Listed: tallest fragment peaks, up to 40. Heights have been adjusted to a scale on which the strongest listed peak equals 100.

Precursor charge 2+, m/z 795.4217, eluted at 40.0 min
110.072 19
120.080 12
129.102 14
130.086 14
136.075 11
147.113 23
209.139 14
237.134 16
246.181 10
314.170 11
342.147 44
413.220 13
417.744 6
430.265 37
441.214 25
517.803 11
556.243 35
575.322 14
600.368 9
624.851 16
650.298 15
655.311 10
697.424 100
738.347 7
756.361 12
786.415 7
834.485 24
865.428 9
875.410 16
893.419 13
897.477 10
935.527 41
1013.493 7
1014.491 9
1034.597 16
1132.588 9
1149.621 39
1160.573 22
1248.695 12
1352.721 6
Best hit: [Gln->pyro-Glu]-QMVVDVTHPGLPSVK
Match probability: 99%
Runners-up: none
Modified residues: cyclisation to pyroglutamate on the N-terminus; Calculated monoisotopic mass: 1588.8283 Da; Mass error: +0.3 ppm; Share of listed intensity explained: 86%; Cleavages seen: 10 of 14; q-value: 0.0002; Stretches of unproven order: Q1-V3, G10-L11, P12-S13
Ions assigned: y1 +K = 147.11; y2 +V = 246.18; y4 +PS = 430.27; y6 +GL = 600.37; y7 +P = 697.42; y8 +H = 834.49; y8++ = 417.74; y9 +T = 935.53; y10 +V = 1034.60; y10++ = 517.80; y11 +D = 1149.62; y11++ = 575.32; y12 +V = 1248.70; y12++ = 624.85; b3 +[Gln->pyro-Glu]-QMV = 342.15; b4 +V = 441.21; b5 +D = 556.24; b6 +V = 655.31; b7 +T = 756.36; b8 +H = 893.42; b11 +PGL = 1160.57; y1-H2O = 129.10; y1-NH3 = 130.09; y11-NH3 = 1132.59; b7-H2O = 738.35; b8-H2O = 875.41; a4 = 413.22; a8 = 865.43; prec-H2O++ = 786.42; internal VVD = 314.17; imm(H) = 110.07

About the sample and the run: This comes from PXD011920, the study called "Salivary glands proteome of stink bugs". Conditions of this sample: material: salivary glands (mature females); extract: soluble protein, trypsin digest. Peptides were generated by digestion with trypsin. The experiment used Q Exactive Plus as its mass spectrometer.